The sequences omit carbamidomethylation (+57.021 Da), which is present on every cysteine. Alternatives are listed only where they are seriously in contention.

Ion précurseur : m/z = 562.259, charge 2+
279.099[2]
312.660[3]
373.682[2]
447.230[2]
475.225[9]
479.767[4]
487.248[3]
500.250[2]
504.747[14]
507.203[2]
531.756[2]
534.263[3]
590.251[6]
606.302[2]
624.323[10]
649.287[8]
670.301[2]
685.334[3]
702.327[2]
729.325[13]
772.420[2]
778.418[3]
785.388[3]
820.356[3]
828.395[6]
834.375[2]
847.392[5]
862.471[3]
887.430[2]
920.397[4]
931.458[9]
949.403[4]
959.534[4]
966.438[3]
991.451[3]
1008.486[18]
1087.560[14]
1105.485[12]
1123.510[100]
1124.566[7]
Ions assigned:
m/z 1123.510: parent
m/z 1008.486: y8
m/z 504.747: y8^2
m/z 729.325: y6-NH3
m/z 475.225: y4
m/z 649.287: b5
m/z 590.251: y5
m/z 828.395: y7-NH3
m/z 949.403: b8
m/z 991.451: y8-NH3
m/z 820.356: b7
m/z 534.263: b4
m/z 373.682: y6^2
m/z 279.099: b2
Best candidate: DYVRDGNER [0.99]
PTMs: none
Matched intensity: 63%
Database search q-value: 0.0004
Observed mass: 1122.503 Da

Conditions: The study covers Saccharomyces cerevisiae and Escherichia coli str. K-12 substr. W3110. Recorded for this sample: extract: newly synthesised protein eluate (amino acid-blocked streptavidin beads). The digest was prepared with trypsin. The spectra were recorded on Bruker Daltonics timsTOF series.